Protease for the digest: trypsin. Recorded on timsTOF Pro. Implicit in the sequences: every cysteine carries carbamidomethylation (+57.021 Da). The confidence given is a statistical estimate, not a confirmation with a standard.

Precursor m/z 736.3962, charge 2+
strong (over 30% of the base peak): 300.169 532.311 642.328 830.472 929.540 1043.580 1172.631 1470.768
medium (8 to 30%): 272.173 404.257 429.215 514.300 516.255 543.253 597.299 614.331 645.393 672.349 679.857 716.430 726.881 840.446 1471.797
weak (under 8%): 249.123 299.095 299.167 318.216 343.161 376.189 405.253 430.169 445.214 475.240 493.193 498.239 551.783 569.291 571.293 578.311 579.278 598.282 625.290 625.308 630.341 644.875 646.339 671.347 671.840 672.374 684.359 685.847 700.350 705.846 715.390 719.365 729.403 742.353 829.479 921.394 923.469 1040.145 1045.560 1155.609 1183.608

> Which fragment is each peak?
404.257 [y4]; 532.311 [y5]; 645.393 [y6]; 716.430 [y7]; 830.472 [y8]; 929.540 [y9]; 1043.580 [y10]; 1172.631 [y11]; 679.857 [y12++]; 300.169 [b2]; 429.215 [b3]; 543.253 [b4]; 642.328 [b5]; 514.300 [y5-H2O]; 1155.609 [y11-NH3]; 578.311 [y11-NH3++]; 671.347 [y12-NH3++]; 625.290 [b5-NH3]; 923.469 [b8-NH3]; 272.173 [a2]; 614.331 [a5]; 1471.797 [precursor]; 343.161 [internal-ENV]; 430.169 [internal-WEN]

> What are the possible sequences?
LWENVNALQSGLK [99%]

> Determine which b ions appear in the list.
b2, b3, b4 and b5.

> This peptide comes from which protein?
Glycine C-acetyltransferase (SAMN05444388_105165, A0A1M5NXX2), residues 308 to 320.

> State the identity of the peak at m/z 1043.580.
The ion y10 accounts for m/z 1043.580: the last 10 residues (NVNALQSGLK), charge 1+.

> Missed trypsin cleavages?
No missed sites.